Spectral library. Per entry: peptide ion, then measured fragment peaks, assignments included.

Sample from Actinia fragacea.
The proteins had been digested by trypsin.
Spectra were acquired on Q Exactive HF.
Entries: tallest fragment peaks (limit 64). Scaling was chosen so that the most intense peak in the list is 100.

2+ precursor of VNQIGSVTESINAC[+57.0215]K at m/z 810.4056
mz[101.071]=31 <imm Q>
mz[102.055]=4 <imm E>
mz[129.102]=3 <y1-H2O>
mz[132.076]=4
mz[133.043]=5 <imm C(cam)>
mz[133.061]=5
mz[147.112]=5 <y1>
mz[155.081]=3
mz[173.092]=15
mz[197.092]=6 <b2-NH3>
mz[201.086]=11
mz[214.118]=25 <b2>
mz[214.154]=10 <QI-CO internal>
mz[226.081]=3
mz[231.144]=7
mz[242.149]=5 <QI internal>
mz[243.108]=20 <NQ internal>
mz[245.076]=4
mz[248.160]=5
mz[276.064]=7
mz[300.082]=5
mz[307.142]=12 <y2>
mz[314.181]=4 <a3>
mz[316.113]=6
mz[325.149]=9 <b3-NH3>
mz[342.176]=64 <b3>
mz[356.191]=6 <NQI internal>
mz[378.179]=8 <y3>
mz[391.090]=10
mz[393.212]=9
mz[408.190]=10
mz[410.239]=6
mz[427.265]=4 <a4>
mz[455.260]=6 <b4>
mz[475.195]=3 <y4-NH3>
mz[492.222]=24 <y4>
mz[571.253]=7
mz[581.299]=3 <b6-H2O>
mz[591.170]=5
mz[605.304]=6 <y5>
mz[692.338]=19 <y6>
mz[694.842]=10 <y13-H2O++>
mz[700.296]=5
mz[815.320]=14
mz[816.325]=15
mz[821.380]=14 <y7>
mz[859.411]=3
mz[914.390]=15
mz[915.391]=20
mz[922.427]=43 <y8>
mz[1021.495]=14 <y9>
mz[1027.471]=4
mz[1028.476]=7
mz[1108.526]=18 <y10>
mz[1142.495]=3
mz[1143.505]=7
mz[1147.537]=7 <y11-H2O>
mz[1165.548]=100 <y11>
mz[1278.632]=30 <y12>
mz[1303.528]=3
mz[1304.528]=4
mz[1389.657]=4 <y13-NH3>
mz[1406.688]=3 <y13>
mz[1418.558]=5
Estimated confidence: 99%